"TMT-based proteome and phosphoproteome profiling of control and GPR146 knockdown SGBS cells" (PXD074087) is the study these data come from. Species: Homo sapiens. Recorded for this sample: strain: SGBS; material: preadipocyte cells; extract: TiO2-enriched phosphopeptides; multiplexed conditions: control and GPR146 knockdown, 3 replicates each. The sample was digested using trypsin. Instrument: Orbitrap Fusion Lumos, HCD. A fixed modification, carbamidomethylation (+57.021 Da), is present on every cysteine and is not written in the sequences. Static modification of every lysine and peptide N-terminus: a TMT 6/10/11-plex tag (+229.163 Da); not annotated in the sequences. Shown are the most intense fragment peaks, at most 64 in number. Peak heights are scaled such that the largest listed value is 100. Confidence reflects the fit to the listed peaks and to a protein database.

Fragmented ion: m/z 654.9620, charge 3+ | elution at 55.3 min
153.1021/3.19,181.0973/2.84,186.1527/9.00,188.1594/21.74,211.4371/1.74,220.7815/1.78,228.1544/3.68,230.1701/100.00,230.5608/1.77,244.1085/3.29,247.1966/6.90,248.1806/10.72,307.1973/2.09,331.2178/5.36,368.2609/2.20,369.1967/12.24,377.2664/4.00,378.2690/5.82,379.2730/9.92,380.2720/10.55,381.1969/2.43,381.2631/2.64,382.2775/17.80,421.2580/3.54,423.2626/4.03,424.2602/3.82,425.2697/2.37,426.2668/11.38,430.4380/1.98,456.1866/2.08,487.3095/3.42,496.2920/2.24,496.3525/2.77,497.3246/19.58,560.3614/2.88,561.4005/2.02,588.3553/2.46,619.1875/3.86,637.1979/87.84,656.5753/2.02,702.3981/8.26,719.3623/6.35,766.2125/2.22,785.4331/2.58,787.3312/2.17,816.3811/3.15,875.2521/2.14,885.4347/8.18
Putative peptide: TVGTNT(ph)PPS(ph)PGFGWR
Estimated confidence: fairly confident, 90%
Intensity explained: 32%; Bonds covered: 5 of 14; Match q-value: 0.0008; Protein's organism: Homo sapiens; Order not shown by the fragments: V2-G3, T6-S9, P10-R15
Ions assigned:
- y6, 719.3623
- b1, 331.2178
- b3, 487.3095
- b4, 588.3553
- b5, 702.3981
- y8-H3PO4, 885.4347
- b6-H3PO4, 785.4331
- a4, 560.3614
- intact tag, 230.1701